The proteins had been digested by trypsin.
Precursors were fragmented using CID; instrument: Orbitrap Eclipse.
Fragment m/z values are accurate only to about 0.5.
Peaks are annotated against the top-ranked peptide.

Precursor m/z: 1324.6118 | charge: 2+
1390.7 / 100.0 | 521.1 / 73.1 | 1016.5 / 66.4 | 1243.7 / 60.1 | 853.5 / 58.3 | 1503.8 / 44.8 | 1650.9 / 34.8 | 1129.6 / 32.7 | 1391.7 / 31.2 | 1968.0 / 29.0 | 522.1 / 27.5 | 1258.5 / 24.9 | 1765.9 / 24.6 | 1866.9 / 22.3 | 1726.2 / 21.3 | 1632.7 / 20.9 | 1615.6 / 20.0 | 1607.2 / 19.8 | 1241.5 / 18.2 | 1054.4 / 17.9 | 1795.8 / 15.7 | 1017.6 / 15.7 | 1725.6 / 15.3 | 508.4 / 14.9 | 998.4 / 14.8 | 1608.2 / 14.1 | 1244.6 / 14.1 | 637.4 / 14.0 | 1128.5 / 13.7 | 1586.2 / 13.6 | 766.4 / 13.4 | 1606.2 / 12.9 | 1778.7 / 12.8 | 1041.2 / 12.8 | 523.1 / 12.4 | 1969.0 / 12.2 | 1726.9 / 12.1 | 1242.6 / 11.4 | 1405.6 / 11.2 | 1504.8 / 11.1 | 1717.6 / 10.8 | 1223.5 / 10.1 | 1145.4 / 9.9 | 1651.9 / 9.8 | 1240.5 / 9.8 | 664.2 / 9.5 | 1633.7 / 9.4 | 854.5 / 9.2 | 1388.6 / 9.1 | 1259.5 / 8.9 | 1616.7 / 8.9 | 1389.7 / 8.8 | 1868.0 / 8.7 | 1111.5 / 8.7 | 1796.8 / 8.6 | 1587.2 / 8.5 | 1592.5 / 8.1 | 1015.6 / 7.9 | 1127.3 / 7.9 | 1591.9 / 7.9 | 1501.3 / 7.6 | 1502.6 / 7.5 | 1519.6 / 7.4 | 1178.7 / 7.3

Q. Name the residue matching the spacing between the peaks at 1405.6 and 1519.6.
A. The separation is 114.0, consistent with asparagine (N) at residue mass 114.0.

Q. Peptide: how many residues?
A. Peptide length = 19 residues.

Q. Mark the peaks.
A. 1390.7 y9; 1016.5 y6; 1243.7 y8; 853.5 y5; 1503.8 y10; 1650.9 y11; 1129.6 y7; 1391.7 y9 iso1; 1968.0 y14; 1258.5 b10; 1765.9 y12; 1866.9 y13; 1632.7 b13; 1615.6 b13-NH3; 1241.5 b10-NH3; 1795.8 b14; 1017.6 y6 iso1; 508.4 y2; 998.4 b8; 637.4 y3; 1128.5 b9-NH3; 766.4 y4; 1778.7 b14-NH3; 1969.0 y14 iso1; 1242.6 b10-NH3 iso1; 1405.6 b11; 1504.8 y10 iso1; 1145.4 b9; 1651.9 y11 iso1; 1240.5 b10-H2O; 664.2 b5-NH3; 1633.7 b13 iso1; 854.5 y5 iso1; 1388.6 b11-NH3; 1259.5 b10 iso1; 1616.7 b13-NH3 iso1; 1389.7 b11-NH3 iso1; 1868.0 y13 iso1; 1796.8 b14 iso1; 1127.3 b9-H2O; 1502.6 b12-NH3; 1519.6 b12; 1178.7 y17-H2O^2

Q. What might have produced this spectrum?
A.
- C(+57.02)NENYTTDFIFNLYSEEGK(+304.21) (confidence 99%)

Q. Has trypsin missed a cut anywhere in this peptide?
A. None were missed.